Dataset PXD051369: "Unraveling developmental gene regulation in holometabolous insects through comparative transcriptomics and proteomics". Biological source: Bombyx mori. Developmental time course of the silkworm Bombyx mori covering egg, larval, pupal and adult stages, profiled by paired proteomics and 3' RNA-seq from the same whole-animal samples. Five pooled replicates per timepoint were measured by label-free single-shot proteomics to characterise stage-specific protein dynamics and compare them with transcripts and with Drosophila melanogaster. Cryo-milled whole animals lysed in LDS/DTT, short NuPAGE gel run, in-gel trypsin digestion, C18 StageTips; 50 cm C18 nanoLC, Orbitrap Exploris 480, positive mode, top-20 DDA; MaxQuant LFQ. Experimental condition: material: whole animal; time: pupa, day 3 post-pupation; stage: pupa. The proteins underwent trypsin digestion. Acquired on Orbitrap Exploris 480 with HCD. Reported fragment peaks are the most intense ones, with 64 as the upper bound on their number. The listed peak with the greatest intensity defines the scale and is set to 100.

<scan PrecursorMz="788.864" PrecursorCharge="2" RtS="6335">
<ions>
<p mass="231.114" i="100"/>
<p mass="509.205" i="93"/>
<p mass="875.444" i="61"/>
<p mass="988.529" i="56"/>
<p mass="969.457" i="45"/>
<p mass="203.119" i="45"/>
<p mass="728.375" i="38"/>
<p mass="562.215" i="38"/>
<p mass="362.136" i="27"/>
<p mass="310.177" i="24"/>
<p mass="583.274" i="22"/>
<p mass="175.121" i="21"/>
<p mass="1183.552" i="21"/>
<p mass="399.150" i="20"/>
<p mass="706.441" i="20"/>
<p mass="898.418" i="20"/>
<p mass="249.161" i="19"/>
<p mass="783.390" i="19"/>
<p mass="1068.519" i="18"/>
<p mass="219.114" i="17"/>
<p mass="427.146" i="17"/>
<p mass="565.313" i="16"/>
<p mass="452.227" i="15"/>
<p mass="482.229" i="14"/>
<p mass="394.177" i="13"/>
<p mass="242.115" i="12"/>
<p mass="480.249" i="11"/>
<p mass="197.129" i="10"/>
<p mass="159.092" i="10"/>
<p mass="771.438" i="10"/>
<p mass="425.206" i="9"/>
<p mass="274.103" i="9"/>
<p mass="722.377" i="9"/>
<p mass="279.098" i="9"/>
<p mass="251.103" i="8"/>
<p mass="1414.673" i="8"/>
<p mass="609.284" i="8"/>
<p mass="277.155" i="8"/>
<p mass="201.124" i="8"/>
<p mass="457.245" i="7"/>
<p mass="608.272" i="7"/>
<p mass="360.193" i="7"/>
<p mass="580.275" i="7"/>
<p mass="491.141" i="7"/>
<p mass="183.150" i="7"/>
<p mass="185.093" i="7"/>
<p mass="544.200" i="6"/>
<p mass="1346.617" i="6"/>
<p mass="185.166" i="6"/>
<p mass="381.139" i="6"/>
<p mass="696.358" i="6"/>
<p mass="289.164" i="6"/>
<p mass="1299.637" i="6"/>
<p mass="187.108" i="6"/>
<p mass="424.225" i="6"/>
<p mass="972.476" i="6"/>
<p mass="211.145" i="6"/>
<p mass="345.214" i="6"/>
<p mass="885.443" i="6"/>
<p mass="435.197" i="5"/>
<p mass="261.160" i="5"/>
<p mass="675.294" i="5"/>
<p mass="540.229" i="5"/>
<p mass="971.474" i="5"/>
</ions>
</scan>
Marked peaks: 310.177 = y2 +YK | 425.206 = y3 +D | 482.229 = y4 +G | 583.274 = y5 +T | 696.358 = y6 +L | 783.390 = y7 +S | 898.418 = y8 +D | 969.457 = y9 +A | 1068.519 = y10 +V | 1183.552 = y11 +D | 1346.617 = y12 +Y | 231.114 = b2 +[+26.0157]-FG | 394.177 = b3 +Y | 509.205 = b4 +D | 608.272 = b5 +V | 203.119 = a2 | 580.275 = a5 | 201.124 = int SL | 251.103 = int YD-28 | 274.103 = int ADS | 279.098 = int YD
Match: [+26.0157]-FGYDVADSLTGDYK 90%
Mods: an acetaldehyde adduct on the N-terminus
Theoretical neutral mass: 1575.7093 Da
Matched intensity: 47%
Cleavages seen: 11 of 13
Residues whose order the peaks leave open: F1-G2, Y13-K14